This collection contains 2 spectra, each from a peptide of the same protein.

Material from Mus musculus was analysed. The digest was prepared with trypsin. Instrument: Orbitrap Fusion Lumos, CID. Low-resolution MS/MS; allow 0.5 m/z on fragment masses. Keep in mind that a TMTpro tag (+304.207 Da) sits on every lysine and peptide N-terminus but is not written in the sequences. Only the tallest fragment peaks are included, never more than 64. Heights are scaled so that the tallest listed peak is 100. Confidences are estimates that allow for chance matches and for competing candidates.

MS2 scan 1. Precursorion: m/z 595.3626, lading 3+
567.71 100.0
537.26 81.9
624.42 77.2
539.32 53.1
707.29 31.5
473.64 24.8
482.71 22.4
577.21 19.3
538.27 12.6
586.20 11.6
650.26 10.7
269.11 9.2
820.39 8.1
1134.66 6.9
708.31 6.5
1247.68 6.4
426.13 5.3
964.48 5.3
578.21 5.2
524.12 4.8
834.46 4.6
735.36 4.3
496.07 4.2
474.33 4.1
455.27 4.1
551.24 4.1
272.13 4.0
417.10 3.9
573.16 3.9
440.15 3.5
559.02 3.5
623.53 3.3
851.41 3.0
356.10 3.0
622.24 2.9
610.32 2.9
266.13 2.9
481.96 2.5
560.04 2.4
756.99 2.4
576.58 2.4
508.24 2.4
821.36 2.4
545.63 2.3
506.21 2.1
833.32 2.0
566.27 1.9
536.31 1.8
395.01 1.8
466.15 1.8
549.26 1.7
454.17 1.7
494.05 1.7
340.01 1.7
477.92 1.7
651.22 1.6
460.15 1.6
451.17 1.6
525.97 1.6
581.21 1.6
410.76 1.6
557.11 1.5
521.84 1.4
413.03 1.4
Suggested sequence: LGQFTLIGIPPAPR, 99%
Peak annotations:
y(2)	272.13
y(4)	440.15
y(5)	537.26
y(5)(2+)	269.11
y(6)	650.26
y(7)	707.29
y(8)	820.39
b(5)	851.41
b(6)	964.48
b(6)(2+)	482.71
b(7)(2+)	539.32
b(8)	1134.66
b(8)(2+)	567.71
b(9)	1247.68
b(9)(2+)	624.42
b(12)(2+)	756.99
b(3)-NH3	586.20
b(5)-H2O	833.32
b(5)-NH3	834.46
y(5) isotope	538.27
y(6) isotope	651.22
y(7) isotope	708.31
y(8) isotope	821.36

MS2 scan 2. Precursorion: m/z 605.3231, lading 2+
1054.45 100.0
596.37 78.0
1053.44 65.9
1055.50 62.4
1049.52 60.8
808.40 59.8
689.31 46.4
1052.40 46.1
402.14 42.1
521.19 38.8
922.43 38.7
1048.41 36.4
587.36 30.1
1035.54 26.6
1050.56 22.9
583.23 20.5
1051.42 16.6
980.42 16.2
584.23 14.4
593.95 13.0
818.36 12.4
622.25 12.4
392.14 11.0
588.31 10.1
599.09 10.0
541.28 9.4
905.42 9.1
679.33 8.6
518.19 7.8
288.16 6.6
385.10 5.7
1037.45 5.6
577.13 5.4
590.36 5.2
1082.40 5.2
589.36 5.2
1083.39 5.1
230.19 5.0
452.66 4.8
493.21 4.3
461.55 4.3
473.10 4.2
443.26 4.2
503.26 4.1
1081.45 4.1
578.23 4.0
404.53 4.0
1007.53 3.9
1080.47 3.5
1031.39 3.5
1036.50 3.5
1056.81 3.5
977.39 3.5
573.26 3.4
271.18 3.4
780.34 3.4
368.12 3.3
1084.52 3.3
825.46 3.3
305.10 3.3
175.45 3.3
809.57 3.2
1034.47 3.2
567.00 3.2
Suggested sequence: SETGENIR, 99%
Peak annotations:
y(2)	288.16
y(3)	402.14
y(5)	588.31
y(6)	689.31
y(7)	818.36
b(1)	392.14
b(2)	521.19
b(3)	622.25
b(4)	679.33
b(5)	808.40
b(6)	922.43
b(7)	1035.54
y(2)-NH3	271.18
y(3)-NH3	385.10
b(2)-H2O	503.26
b(6)-NH3	905.42
a(2)	493.21
a(5)	780.34
a(7)	1007.53
prec-H2O(2+)	596.37
y(5) isotope	589.36
b(5) isotope	809.57
b(7) isotope	1036.50

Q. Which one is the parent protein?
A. Stress-70 protein, mitochondrial (Hspa9, P38647).

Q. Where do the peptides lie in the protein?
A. LGQFTLIGIPPAPR (500-513), SETGENIR (627-634).

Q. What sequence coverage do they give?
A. The coverage comes to 22 of 679 residues, or 3%.